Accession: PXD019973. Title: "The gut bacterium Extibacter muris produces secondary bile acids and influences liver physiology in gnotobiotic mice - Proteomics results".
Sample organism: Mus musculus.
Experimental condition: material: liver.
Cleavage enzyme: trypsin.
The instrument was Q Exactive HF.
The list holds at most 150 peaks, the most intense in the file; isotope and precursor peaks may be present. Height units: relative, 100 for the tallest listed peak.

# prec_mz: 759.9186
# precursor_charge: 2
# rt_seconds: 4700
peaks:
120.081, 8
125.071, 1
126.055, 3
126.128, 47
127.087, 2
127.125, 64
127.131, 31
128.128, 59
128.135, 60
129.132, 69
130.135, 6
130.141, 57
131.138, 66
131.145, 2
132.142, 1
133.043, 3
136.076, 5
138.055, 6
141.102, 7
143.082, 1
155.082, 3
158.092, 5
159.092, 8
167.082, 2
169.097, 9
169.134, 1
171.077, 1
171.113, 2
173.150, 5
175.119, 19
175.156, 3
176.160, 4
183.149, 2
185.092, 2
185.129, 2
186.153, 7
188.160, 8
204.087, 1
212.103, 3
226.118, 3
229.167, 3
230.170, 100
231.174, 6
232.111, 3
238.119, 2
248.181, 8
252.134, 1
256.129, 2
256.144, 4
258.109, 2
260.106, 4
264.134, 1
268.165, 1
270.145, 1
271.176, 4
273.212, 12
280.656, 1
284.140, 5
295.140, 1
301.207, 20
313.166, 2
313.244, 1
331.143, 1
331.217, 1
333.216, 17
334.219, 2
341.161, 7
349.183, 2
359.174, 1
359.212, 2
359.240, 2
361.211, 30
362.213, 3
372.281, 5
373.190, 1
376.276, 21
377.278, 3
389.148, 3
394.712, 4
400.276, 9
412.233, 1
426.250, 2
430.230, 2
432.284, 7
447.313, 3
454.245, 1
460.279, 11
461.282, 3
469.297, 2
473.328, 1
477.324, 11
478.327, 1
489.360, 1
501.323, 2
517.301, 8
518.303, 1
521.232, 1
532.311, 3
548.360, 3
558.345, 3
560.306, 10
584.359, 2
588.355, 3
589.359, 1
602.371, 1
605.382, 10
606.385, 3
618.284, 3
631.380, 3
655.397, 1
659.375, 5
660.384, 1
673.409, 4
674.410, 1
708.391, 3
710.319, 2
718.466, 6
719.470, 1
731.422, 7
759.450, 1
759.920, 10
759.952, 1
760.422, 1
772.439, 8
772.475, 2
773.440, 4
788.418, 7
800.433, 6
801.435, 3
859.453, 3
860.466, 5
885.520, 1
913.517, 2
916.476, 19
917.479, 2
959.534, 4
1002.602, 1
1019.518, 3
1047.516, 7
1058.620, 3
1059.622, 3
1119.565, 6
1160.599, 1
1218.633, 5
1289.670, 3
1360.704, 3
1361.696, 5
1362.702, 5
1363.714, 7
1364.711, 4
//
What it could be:
1. [+229.1629]-AVC[+57.0215]VEAGMIALR (99%)
Monoisotopic mass: 1517.8261 Da | Bond coverage: 10 of 11 | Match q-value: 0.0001 | Species: Mus musculus | Neutral mass: 1517.823 Da | Stretches of unproven order: A10-L11
Annotated peaks: 230.170 is tag ion; 129.132 is reporter ion; 131.138 is reporter ion; 127.125 is reporter ion; 128.135 is reporter ion; 128.128 is reporter ion; 130.141 is reporter ion; 126.128 is reporter ion; 127.131 is reporter ion; 301.207 is b1; 175.119 is y1; 916.476 is b7; 273.212 is a1; 560.306 is b3; 759.920 is prec^2+; 400.276 is b2; 788.418 is b5; 731.422 is y7; 1047.516 is b8; 130.135 is reporter ion; 231.174 is tag ion 13C; 1119.565 is y10; 158.092 is y1-NH3; 372.281 is a2; 860.466 is y8; 659.375 is b4; 1218.633 is y11; 260.106 is AGM internal; 271.176 is y2-NH3; 959.534 is y9; 532.311 is a3; 859.453 is b6; 389.148 is C[+57.0215]VE internal; 631.380 is a4; 133.043 is Imm-C(cam); 1019.518 is a8; 359.240 is y3; 131.145 is reporter ion; 917.479 is b7 13C; 258.109 is EAG internal; 373.190 is AGMI internal; 359.174 is VC[+57.0215]V internal; 132.142 is reporter ion 13C; 760.422 is a5; 660.384 is b4 13C; 1160.599 is b9